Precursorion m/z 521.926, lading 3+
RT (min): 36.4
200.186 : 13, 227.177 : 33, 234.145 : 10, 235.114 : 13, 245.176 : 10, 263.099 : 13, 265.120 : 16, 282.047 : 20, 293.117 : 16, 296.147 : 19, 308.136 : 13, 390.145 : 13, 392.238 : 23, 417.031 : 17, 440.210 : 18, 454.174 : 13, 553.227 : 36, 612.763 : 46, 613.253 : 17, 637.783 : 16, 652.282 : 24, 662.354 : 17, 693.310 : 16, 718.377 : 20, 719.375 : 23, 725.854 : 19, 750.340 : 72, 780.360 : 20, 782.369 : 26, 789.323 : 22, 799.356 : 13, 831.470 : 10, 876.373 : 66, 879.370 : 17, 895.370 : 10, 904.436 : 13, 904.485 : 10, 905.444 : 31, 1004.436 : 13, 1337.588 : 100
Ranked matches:
#1 LLIGYQSHDDTSSK: secure, 99%
Modifications: none
Elemental formula: C67H106N18O25
Share of listed intensity explained: 36%
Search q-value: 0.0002
Residues the ladder does not order: G4-Y5, D9-S12, S13-K14
Interpreted peaks:
* 1337.588 = y12
* 876.373 = y8
* 612.763 = y11^2+
* 227.177 = b2
* 652.282 = y6
* 789.323 = y7
* 725.854 = y13^2+
* 1004.436 = y9
* 234.145 = y2

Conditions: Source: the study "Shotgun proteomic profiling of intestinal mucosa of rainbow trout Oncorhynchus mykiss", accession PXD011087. The sample material stems from Oncorhynchus mykiss. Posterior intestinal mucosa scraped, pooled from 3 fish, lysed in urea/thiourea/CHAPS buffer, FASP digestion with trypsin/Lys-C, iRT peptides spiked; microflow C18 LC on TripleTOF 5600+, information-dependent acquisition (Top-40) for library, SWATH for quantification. Recorded for this sample: material: posterior intestinal mucosa; treatment: Yersinia ruckeri biotype 2 (A7959-11) bath exposure; time: 3 days post exposure; extract: FASP tryptic digest. Digest: trypsin. Data were collected on TripleTOF 5600.